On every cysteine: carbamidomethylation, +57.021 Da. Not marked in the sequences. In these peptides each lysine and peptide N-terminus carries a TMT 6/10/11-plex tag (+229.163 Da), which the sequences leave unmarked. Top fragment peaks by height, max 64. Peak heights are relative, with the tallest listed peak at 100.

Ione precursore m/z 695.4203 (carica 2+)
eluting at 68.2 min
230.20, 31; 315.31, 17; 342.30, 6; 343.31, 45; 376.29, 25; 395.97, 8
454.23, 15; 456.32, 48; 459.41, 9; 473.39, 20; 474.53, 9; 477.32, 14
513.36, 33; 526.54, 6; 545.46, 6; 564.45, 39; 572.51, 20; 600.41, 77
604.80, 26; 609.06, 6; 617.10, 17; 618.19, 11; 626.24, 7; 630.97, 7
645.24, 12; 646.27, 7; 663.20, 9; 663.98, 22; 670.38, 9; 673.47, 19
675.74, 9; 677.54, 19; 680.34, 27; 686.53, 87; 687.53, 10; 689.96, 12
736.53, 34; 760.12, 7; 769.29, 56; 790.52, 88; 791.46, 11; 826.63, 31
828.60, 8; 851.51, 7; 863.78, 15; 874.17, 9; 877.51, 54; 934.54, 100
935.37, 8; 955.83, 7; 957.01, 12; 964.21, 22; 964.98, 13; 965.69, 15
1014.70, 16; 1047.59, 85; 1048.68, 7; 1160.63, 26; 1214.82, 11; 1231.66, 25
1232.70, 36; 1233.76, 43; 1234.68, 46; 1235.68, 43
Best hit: LLGSPESTK (confidence 0.99)
Mods: only the fixed ones
Elemental formula: C56[13C]8H110N12[15N]2O19
Calculated monoisotopic mass: 1388.8281 Da
Precursor error: -1.5 ppm
Cleavages seen: 7 of 8
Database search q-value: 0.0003
Precursor neutral mass: 1388.826 Da
Stretches of unproven order: P5-E6
Assigned peaks: 376.29 -> y1, 477.32 -> y2, 564.45 -> y3, 790.52 -> y5, 395.97 -> y5²⁺, 877.51 -> y6, 934.54 -> y7, 1047.59 -> y8, 343.31 -> b1, 456.32 -> b2, 513.36 -> b3, 600.41 -> b4, 826.63 -> b6, 1014.70 -> b8, 315.31 -> a1, 686.53 -> precursor-H2O²⁺, 791.46 -> y5 iso1, 935.37 -> y7 iso1, 1048.68 -> y8 iso1

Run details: Species: Homo sapiens. Digestion of the proteins employed trypsin. Data were collected with CID fragmentation on Orbitrap Fusion Lumos. Fragments were measured at unit resolution, so match them within 0.5 m/z.